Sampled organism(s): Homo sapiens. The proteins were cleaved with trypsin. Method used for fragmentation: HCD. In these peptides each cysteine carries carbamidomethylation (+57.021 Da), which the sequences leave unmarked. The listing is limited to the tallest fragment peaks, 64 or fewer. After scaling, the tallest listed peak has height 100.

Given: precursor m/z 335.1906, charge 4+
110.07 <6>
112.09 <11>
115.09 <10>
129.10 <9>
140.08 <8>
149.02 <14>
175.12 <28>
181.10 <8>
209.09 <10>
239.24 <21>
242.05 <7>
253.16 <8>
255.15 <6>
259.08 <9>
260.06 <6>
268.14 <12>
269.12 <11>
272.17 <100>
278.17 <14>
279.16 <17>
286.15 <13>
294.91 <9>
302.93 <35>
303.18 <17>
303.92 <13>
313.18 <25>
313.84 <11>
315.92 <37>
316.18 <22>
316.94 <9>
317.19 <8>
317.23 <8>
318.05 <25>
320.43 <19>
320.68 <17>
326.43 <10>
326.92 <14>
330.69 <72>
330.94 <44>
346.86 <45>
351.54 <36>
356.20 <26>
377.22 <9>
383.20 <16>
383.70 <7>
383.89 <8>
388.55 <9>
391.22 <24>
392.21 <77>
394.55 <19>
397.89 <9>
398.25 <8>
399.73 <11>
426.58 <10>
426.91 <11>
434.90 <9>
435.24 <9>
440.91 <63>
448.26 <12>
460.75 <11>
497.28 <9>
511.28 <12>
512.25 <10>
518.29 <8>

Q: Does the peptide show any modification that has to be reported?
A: Nope.

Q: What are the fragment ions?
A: imm(R-NH3) (112.09); y_1 (175.12); y_2-NH3 (255.15); b_2-H2O (268.14); b_2-NH3 (269.12); y_2 (272.17); b_4(2+) (278.17); y_4(2+) (279.16); b_2 (286.15); y_9(4+) (302.93); y_9(4+)+i (303.18); b_7(3+) (313.18); y_7(3+) (313.84); parent-H2O(4+) (330.69); parent-NH3(4+) (330.94); y_8(3+) (351.54); b_8(3+) (356.20); y_3-H2O (383.20); y_6-NH3(2+) (383.70); b_9(3+) (388.55); b_6(2+) (391.22); y_6(2+) (392.21); b_7-NH3(2+) (460.75); internal PERE (512.25); y_8-NH3(2+) (518.29)

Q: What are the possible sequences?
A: ERLRPEREPR
How sure: 0.99